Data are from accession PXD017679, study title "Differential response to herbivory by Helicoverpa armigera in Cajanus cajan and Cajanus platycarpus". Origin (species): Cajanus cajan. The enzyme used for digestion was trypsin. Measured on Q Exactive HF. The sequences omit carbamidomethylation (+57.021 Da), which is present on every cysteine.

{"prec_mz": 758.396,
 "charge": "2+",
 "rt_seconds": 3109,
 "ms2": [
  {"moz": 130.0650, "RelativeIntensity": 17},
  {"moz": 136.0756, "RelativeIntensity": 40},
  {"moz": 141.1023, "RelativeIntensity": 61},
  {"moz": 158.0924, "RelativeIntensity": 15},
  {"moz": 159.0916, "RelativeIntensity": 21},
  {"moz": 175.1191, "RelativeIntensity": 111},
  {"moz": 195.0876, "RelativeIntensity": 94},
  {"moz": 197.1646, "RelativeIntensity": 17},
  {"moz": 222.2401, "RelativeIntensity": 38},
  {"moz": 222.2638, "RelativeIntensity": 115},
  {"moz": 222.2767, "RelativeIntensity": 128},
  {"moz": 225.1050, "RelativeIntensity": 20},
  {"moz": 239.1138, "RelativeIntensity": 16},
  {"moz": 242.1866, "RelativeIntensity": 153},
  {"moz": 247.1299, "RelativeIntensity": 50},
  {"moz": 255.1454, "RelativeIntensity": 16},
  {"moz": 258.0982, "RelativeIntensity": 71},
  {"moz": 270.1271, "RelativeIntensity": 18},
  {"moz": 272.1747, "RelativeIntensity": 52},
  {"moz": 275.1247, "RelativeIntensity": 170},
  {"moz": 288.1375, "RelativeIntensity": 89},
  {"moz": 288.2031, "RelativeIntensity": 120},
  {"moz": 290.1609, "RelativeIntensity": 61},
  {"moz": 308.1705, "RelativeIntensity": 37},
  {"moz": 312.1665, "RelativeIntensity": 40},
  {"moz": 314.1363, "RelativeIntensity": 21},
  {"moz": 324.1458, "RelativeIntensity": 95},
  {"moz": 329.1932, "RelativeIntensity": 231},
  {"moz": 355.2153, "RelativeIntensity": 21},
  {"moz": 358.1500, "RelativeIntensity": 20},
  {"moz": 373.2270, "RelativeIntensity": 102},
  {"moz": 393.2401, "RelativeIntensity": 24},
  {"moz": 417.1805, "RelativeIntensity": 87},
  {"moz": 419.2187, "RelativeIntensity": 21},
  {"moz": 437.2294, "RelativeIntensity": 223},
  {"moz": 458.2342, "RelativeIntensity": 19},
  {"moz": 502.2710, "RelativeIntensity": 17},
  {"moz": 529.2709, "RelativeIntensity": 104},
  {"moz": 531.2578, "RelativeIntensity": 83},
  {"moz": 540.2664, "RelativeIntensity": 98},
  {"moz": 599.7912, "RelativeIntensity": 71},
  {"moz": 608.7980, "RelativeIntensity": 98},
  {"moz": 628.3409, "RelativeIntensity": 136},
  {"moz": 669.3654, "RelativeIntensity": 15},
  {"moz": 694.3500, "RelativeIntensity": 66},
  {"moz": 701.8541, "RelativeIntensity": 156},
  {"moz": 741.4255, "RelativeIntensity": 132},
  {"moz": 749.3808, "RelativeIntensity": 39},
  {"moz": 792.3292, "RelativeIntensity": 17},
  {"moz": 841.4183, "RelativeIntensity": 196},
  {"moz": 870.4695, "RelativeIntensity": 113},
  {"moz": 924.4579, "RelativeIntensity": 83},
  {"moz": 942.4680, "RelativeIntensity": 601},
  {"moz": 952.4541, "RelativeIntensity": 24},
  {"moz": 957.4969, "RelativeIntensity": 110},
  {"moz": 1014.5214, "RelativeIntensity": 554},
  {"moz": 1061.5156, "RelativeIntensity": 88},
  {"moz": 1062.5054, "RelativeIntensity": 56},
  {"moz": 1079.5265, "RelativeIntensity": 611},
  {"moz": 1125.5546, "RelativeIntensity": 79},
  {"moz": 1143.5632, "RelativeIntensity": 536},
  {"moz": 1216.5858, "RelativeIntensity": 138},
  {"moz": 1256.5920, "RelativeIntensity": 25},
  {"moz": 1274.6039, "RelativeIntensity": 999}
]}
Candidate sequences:
- LKMEGSEIVAEGPR	99%
PTMs: none | Matched intensity: 48% | Bonds covered: 13 of 13 | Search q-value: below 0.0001 | Taxon: Cajanus cajan | Measured neutral mass: 1514.777 Da | Order not shown by the fragments: none
Peaks accounted for:
  158.0924 y1-NH3
  175.1191 y1
  242.1866 b2
  255.1454 y2-NH3
  272.1747 y2
  312.1665 y3-NH3
  329.1932 y3
  355.2153 b3-H2O
  373.2270 b3
  458.2342 y4
  502.2710 b4
  529.2709 y5
  628.3409 y6
  701.8541 y13^2+
  741.4255 y7
  870.4695 y8
  957.4969 y9
  1014.5214 y10
  1125.5546 y11-H2O
  1143.5632 y11
  1256.5920 y12-H2O
  1274.6039 y12